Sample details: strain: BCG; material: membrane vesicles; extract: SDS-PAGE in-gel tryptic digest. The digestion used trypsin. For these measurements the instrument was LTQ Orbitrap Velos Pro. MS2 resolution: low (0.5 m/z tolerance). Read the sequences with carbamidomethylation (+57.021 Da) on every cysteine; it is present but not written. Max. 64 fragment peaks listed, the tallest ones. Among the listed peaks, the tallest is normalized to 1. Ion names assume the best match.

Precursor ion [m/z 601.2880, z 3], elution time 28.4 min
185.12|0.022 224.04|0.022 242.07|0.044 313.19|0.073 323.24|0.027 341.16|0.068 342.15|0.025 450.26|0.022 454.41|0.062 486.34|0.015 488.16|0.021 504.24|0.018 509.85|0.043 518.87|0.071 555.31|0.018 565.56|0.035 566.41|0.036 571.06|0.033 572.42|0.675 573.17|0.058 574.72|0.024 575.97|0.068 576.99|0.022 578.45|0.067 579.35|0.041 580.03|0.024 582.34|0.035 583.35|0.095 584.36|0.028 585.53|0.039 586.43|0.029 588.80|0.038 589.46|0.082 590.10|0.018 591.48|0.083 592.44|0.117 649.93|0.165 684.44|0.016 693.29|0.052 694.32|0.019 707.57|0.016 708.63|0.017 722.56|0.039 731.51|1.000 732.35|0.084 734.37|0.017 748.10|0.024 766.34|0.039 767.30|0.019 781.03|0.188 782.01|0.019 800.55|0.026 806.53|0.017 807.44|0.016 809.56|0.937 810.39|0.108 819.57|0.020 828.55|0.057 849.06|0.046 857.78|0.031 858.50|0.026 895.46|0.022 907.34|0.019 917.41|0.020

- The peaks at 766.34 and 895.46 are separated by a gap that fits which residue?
  The two peaks differ by 129.12; this matches glutamate (E), residue mass 129.04.

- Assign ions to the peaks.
  450.26 → y(4)
693.29 → y(6) +DK
454.41 → y(8)++ +TI
518.87 → y(9)++ +E
649.93 → y(11)++ +FD
731.51 → y(12)++ +Y
781.03 → y(13)++ +V
809.56 → y(14)++ +G
572.42 → y(15)+++ +P
185.12 → b(2) +SP
242.07 → b(3) +G
341.16 → b(4) +V
766.34 → b(7) +YFD
895.46 → b(8) +E
828.55 → b(15)++
224.04 → b(3)-H2O
323.24 → b(4)-H2O
694.32 → y(6) isotope
767.30 → b(7) isotope

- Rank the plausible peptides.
  SPGVYFDETIDKSTDK
Probability: 99%
Lower-ranked matches: -

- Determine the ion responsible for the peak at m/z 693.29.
  Assignment for m/z 693.29: y(6), i.e. the last 6 residues (DKSTDK), charge 1+.